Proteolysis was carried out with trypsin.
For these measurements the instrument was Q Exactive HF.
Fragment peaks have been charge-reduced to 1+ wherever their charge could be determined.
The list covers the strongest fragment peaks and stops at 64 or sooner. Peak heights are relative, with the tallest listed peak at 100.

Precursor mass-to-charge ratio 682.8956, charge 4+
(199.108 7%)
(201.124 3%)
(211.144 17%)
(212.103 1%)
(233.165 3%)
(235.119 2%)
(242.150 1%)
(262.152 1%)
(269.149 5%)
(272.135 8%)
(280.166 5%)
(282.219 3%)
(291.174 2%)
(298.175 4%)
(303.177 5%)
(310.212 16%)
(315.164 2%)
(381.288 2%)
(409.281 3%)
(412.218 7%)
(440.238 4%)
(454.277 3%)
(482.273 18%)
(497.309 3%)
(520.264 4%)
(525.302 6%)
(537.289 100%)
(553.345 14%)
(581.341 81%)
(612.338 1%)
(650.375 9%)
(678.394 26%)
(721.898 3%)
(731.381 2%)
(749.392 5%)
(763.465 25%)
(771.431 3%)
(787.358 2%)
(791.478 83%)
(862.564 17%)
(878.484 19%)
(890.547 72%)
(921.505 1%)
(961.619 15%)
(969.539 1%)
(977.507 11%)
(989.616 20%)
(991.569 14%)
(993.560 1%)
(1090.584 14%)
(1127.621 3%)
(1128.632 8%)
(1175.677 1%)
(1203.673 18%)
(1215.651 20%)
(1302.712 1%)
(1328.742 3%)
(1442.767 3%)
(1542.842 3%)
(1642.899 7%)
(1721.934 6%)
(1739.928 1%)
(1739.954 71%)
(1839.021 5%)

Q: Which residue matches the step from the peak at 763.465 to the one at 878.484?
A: The gap is 115.019, which matches aspartate (D), residue mass 115.027.

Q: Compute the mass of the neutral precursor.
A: Neutral mass = 4 × (m/z − 1.00728) = 2727.553 Da.

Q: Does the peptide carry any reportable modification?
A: Negative.

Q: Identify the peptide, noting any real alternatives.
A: RDPIVPLVVPTVNLSHLDLIPHQR
Estimated probability: 99%

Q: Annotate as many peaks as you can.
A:
internal-PT 199.108
internal-TV 201.124
internal-PI 211.144
internal-PH 235.119
y4(2+) 269.149
b2 272.135
internal-VPT-18 280.166
b5(2+) 291.174
internal-VPT 298.175
y2 303.177
internal-PIV 310.212
internal-TVN 315.164
internal-VPLV 409.281
internal-PTVN 412.218
y3 440.238
a4 454.277
b4 482.273
y4-17 520.264
internal-PTVNL 525.302
y4 537.289
a5 553.345
b5 581.341
internal-PTVNLS 612.338
y5 650.375
b6 678.394
y12(2+) 721.898
y6 763.465
y13(2+) 771.431
b7 791.478
y7 878.484
b8 890.547
a9 961.619
b9 989.616
y8 991.569
y9 1128.632
y10 1215.651
y11 1328.742
y14 1642.899
y15-18 1721.934
y15 1739.954
y16 1839.021

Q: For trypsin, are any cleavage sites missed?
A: The peptide has 1, after R1.

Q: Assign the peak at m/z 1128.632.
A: You are looking at y9 at m/z 1128.632, which corresponds to the last 9 residues (HLDLIPHQR), charge 1+.